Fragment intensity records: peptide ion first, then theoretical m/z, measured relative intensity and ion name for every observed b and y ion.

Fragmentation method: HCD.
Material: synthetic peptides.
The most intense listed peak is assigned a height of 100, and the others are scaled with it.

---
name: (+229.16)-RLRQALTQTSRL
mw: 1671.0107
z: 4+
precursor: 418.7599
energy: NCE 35
mzs: [193.639, 261.843, 285.522, 288.203, 323.217, 328.232, 356.900, 375.235, 392.261, 399.586, 427.780, 476.283, 484.322, 509.288, 534.846, 598.875, 604.341, 705.389]
intensities: [7, 23, 53, 7, 22, 11, 11, 74, 11, 19, 41, 100, 30, 5, 23, 10, 40, 16]
annotation: ["b1²⁺", "b4³⁺", "b5³⁺", "y2", "b6³⁺", "b3²⁺", "b7³⁺", "y3", "b4²⁺", "b8³⁺", "b5²⁺", "y4", "b6²⁺", "y9²⁺", "b7²⁺", "b8²⁺", "y5", "y6"]

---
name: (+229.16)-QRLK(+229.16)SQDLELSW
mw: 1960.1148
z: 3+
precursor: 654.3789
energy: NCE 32
mzs: [205.097, 257.669, 292.129, 358.229, 405.213, 492.840, 536.356, 600.385, 647.340, 657.898, 714.440, 778.962, 802.454, 835.504, 879.020]
intensities: [85, 4, 100, 2, 4, 4, 2, 6, 2, 71, 13, 86, 3, 32, 23]
annotation: ["y1", "b2²⁺", "y2", "b1", "y3", "b4²⁺", "b5²⁺", "b6²⁺", "y5", "b7²⁺", "b8²⁺", "b9²⁺", "y11²⁺", "b10²⁺", "b11²⁺"]

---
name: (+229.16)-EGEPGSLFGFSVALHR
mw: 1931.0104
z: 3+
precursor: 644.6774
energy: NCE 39
mzs: [175.119, 312.178, 341.703, 359.213, 415.238, 416.234, 425.262, 443.748, 496.299, 517.283, 545.277, 595.367, 682.399, 694.378, 699.351, 786.383, 829.468, 886.489, 899.467, 1033.558, 1046.536, 1103.557, 1146.642]
intensities: [47, 15, 3, 11, 4, 31, 16, 4, 38, 15, 100, 24, 57, 2, 16, 86, 23, 85, 45, 34, 4, 11, 3]
annotation: ["y1", "y2", "y6²⁺", "b1", "y7²⁺", "b2", "y3", "y8²⁺", "y4", "y9²⁺", "b3", "y5", "y6", "y13²⁺", "b5", "b6", "y7", "y8", "b7", "y9", "b8", "b9", "y10"]

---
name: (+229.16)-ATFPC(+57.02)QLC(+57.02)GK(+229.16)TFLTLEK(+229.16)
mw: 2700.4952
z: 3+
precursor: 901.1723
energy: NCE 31
mzs: [301.207, 376.276, 402.255, 505.318, 549.323, 618.402, 646.376, 719.450, 747.968, 806.407, 811.433, 827.984, 832.534, 861.957, 884.526, 934.465, 935.491, 948.555, 979.603, 992.033, 1028.570, 1042.557, 1047.549, 1077.097, 1080.650, 1099.099, 1150.631, 1163.621, 1201.155, 1207.580]
intensities: [24, 47, 27, 20, 48, 12, 2, 29, 14, 3, 30, 19, 14, 22, 13, 7, 24, 9, 15, 29, 8, 18, 9, 100, 17, 11, 34, 26, 32, 4]
annotation: ["b1", "y1", "b2", "y2", "b3", "y3", "b4", "y4", "y9²⁺", "b5", "b10²⁺", "y10²⁺", "y5", "b11²⁺", "y11²⁺", "b6", "b12²⁺", "y12²⁺", "y6", "b13²⁺", "y13²⁺", "b14²⁺", "b7", "y14²⁺", "y7", "b15²⁺", "y15²⁺", "b16²⁺", "y16²⁺", "b8"]

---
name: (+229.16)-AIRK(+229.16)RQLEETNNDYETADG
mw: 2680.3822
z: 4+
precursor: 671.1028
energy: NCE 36
mzs: [191.066, 262.103, 363.151, 485.317, 528.331, 600.028, 638.042, 676.385, 727.472, 730.739, 773.753, 807.436, 956.560, 1014.074, 1095.605, 1160.126]
intensities: [12, 3, 1, 2, 2, 5, 12, 100, 1, 12, 19, 2, 1, 11, 2, 2]
annotation: ["y2", "y3", "y4", "b8³⁺", "b9³⁺", "b11³⁺", "b12³⁺", "b13³⁺", "b8²⁺", "b14³⁺", "b15³⁺", "b16³⁺", "b12²⁺", "b13²⁺", "b14²⁺", "b15²⁺"]

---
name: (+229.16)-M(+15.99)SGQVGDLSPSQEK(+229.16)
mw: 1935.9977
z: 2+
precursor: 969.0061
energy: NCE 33
mzs: [376.276, 377.206, 464.238, 505.318, 521.259, 633.377, 649.318, 720.409, 748.386, 805.408, 817.462, 904.494, 920.435, 1017.578, 1033.519, 1120.551, 1132.605, 1189.626, 1288.695, 1416.753, 1473.775, 1560.807]
intensities: [77, 25, 8, 30, 7, 17, 21, 13, 18, 4, 100, 45, 33, 61, 9, 14, 7, 35, 12, 3, 8, 8]
annotation: ["y1", "b1", "b2", "y2", "b3", "y3", "b4", "y4", "b5", "b6", "y5", "y6", "b7", "y7", "b8", "b9", "y8", "y9", "y10", "y11", "y12", "y13"]

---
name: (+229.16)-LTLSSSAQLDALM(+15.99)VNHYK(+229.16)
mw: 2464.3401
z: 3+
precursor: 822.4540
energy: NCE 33
mzs: [338.703, 343.254, 376.276, 395.724, 444.302, 445.258, 518.776, 539.339, 557.386, 575.318, 610.837, 644.418, 668.350, 676.398, 731.450, 790.441, 818.482, 889.519, 1017.578, 1036.545, 1130.662, 1149.629, 1245.689, 1316.726, 1429.810]
intensities: [20, 28, 48, 12, 12, 24, 12, 48, 16, 12, 16, 16, 4, 32, 12, 100, 16, 48, 28, 8, 4, 4, 12, 12, 8]
annotation: ["y3²⁺", "b1", "y1", "y4²⁺", "b2", "y5²⁺", "y6²⁺", "y2", "b3", "y7²⁺", "y8²⁺", "b4", "y9²⁺", "y3", "b5", "y4", "b6", "b7", "b8", "y6", "b9", "y7", "b10", "b11", "b12"]

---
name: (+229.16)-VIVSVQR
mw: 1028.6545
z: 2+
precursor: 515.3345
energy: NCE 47
mzs: [175.119, 303.178, 329.239, 402.246, 442.323, 489.278, 541.391, 588.346, 628.423, 701.430, 727.492]
intensities: [100, 11, 88, 7, 91, 13, 70, 14, 61, 21, 3]
annotation: ["y1", "y2", "b1", "y3", "b2", "y4", "b3", "y5", "b4", "y6", "b5"]

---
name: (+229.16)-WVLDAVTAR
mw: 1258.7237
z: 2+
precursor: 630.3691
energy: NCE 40
mzs: [175.119, 246.156, 347.204, 416.250, 446.272, 515.318, 517.309, 628.402, 632.336, 743.429, 745.420, 814.466, 844.489, 913.534, 1014.582]
intensities: [63, 11, 7, 47, 4, 33, 100, 13, 11, 64, 15, 41, 21, 10, 3]
annotation: ["y1", "y2", "y3", "b1", "y4", "b2", "y5", "b3", "y6", "b4", "y7", "b5", "y8", "b6", "b7"]

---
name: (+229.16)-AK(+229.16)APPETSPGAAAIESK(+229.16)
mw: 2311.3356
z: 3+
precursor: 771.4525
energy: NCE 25
mzs: [301.207, 329.736, 353.221, 365.255, 376.276, 388.739, 413.781, 424.258, 462.308, 463.308, 526.829, 536.814, 577.353, 580.330, 592.350, 620.869, 658.465, 669.395, 697.906, 705.434, 729.502, 733.424, 768.943, 776.472, 792.428, 804.461, 847.509, 861.004, 918.546, 925.525, 969.041, 975.567, 1006.575, 1052.651, 1072.620, 1153.698, 1159.652, 1240.730, 1260.700]
intensities: [2, 5, 1, 20, 12, 1, 8, 1, 2, 34, 26, 75, 27, 10, 57, 100, 3, 2, 17, 42, 16, 61, 77, 41, 18, 73, 24, 24, 4, 17, 3, 6, 1, 3, 21, 4, 4, 13, 3]
annotation: ["b1", "b2²⁺", "y4²⁺", "b3²⁺", "y1", "y5²⁺", "b4²⁺", "y6²⁺", "b5²⁺", "y2", "b6²⁺", "y9²⁺", "b7²⁺", "y10²⁺", "y3", "b8²⁺", "b2", "b9²⁺", "b10²⁺", "y4", "b3", "b11²⁺", "b12²⁺", "y5", "y14²⁺", "b13²⁺", "y6", "b14²⁺", "y7", "b15²⁺", "b16²⁺", "y8", "y16²⁺", "b6", "y9", "b7", "y10", "b8", "y11"]

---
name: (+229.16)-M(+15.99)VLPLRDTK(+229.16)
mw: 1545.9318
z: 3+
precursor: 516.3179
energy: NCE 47
mzs: [374.729, 376.276, 377.206, 476.274, 477.323, 479.798, 536.340, 585.874, 589.358, 592.350, 958.588]
intensities: [5, 63, 35, 40, 100, 35, 16, 35, 16, 81, 12]
annotation: ["y4²⁺", "y1", "b1", "b2", "y2", "y6²⁺", "y7²⁺", "y8²⁺", "b3", "y3", "y6"]